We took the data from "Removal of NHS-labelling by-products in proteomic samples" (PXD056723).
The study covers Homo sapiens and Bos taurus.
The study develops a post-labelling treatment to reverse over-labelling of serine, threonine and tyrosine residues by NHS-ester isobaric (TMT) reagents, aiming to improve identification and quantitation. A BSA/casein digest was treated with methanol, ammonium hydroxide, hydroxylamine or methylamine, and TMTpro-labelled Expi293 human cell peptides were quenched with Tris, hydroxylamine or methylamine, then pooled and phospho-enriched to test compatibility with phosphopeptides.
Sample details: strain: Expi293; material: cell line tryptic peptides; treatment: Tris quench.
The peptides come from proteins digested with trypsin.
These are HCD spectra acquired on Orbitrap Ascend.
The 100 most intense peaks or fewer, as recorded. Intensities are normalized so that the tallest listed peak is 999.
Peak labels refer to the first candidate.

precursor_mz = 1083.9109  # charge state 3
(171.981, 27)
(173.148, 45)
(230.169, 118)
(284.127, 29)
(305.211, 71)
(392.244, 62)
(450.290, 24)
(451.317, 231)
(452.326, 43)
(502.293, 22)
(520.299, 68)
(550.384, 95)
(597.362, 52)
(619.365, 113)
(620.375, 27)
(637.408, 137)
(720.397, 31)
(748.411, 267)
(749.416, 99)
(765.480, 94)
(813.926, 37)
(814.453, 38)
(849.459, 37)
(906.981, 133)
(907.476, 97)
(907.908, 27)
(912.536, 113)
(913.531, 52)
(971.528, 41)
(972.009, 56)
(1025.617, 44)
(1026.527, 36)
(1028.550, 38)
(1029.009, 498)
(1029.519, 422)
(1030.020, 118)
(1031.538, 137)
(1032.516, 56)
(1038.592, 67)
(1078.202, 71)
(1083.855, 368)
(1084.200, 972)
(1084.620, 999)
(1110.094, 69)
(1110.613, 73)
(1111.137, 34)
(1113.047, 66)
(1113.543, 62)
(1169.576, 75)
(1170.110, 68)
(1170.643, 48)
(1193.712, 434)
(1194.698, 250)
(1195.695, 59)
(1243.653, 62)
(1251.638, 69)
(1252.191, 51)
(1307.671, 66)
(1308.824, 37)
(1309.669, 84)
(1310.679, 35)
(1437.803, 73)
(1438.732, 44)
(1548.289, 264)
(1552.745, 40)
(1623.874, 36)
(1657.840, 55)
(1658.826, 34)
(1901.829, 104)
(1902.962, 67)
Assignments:
whole tag 305.211
b1 392.244
y1 451.317
b2-H2O 502.293
b2 520.299
y2 550.384
y8++ 597.362
b3 619.365
y3 637.408
b4 748.411
b4 isotope 749.416
y4 765.480
b10++ 849.459
b11++ 906.981
b11++ isotope 907.476
y5 912.536
y5 isotope 913.531
y6 1025.617
b13++ 1029.009
b13++ isotope 1029.519
b13++ 2nd isotope 1030.020
b7 1031.538
y14++ 1110.094
b15++ 1113.047
b15++ isotope 1113.543
b16++ 1169.576
y8 1193.712
y17++ 1251.638
y18-NH3++ 1307.671
y10 1437.803
y12 1623.874
Possible sequences:
1) [TMTpro]-SQVEPADYK[TMTpro]ADEDPALFQSVK[TMTpro], 99%
Chemical formula: C127[13C]21H232N28[15N]6O46
Share of listed intensity explained: 46%
Bond coverage: 15 of 20
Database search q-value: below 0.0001
Stretches of unproven order: P5-D7, Y8-K9, E12-D13, P14-A15